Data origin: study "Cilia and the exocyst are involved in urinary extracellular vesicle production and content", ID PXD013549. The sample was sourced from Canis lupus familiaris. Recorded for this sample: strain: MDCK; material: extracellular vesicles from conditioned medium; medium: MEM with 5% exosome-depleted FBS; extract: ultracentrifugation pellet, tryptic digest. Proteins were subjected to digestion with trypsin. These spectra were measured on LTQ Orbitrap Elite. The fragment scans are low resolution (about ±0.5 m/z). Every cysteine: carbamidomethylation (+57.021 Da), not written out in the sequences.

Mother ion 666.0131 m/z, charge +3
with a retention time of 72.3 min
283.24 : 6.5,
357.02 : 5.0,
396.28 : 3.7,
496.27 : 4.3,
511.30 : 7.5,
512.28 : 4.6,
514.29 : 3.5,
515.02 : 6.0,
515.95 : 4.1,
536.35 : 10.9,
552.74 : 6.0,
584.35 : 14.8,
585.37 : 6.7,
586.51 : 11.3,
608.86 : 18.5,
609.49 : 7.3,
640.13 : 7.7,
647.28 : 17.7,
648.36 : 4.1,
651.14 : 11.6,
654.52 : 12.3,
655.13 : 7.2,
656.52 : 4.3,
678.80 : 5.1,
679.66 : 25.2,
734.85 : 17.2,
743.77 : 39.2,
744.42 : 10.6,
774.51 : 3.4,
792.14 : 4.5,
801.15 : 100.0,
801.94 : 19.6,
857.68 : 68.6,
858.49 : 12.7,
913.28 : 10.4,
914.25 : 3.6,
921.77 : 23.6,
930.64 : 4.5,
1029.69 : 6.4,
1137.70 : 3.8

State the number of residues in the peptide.
Number of residues: 19.

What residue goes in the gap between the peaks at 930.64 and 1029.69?
The peaks are 99.05 apart, matching valine (V) with residue mass 99.07.

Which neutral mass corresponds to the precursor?
Neutral mass = 3 × (m/z − 1.00728) = 1995.017 Da.

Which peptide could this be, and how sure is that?
1. GPQLDQGEAAVAFKPTPNR - almost certain

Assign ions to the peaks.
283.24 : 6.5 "b3",
357.02 : 5.0 "y6²⁺",
396.28 : 3.7 "b4",
496.27 : 4.3 "y14³⁺",
511.30 : 7.5 "b5",
512.28 : 4.6 "none",
514.29 : 3.5 "none",
515.02 : 6.0 "none",
515.95 : 4.1 "none",
536.35 : 10.9 "none",
552.74 : 6.0 "none",
584.35 : 14.8 "y5",
585.37 : 6.7 "y5 M+1",
586.51 : 11.3 "y11²⁺",
608.86 : 18.5 "y17-H2O³⁺",
609.49 : 7.3 "none",
640.13 : 7.7 "none",
647.28 : 17.7 "y18³⁺",
648.36 : 4.1 "none",
651.14 : 11.6 "y12²⁺",
654.52 : 12.3 "none",
655.13 : 7.2 "none",
656.52 : 4.3 "none",
678.80 : 5.1 "none",
679.66 : 25.2 "y13²⁺",
734.85 : 17.2 "y14-H2O²⁺ or y14-NH3²⁺",
743.77 : 39.2 "y14²⁺",
744.42 : 10.6 "none",
774.51 : 3.4 "none",
792.14 : 4.5 "y15-H2O²⁺",
801.15 : 100.0 "y15²⁺",
801.94 : 19.6 "none",
857.68 : 68.6 "y16²⁺",
858.49 : 12.7 "none",
913.28 : 10.4 "none",
914.25 : 3.6 "none",
921.77 : 23.6 "y17²⁺",
930.64 : 4.5 "y8",
1029.69 : 6.4 "y9",
1137.70 : 3.8 "b12"

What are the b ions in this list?
b3, b4, b5 and b12.

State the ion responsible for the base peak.
m/z 801.15 is identified as y15²⁺, representing the last 15 residues (DQGEAAVAFKPTPNR), charge 2+.

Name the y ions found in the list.
y5, y6, y8, y9, y11, y12, y13, y14, y15, y16, y17 and y18.

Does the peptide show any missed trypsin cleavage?
It has none.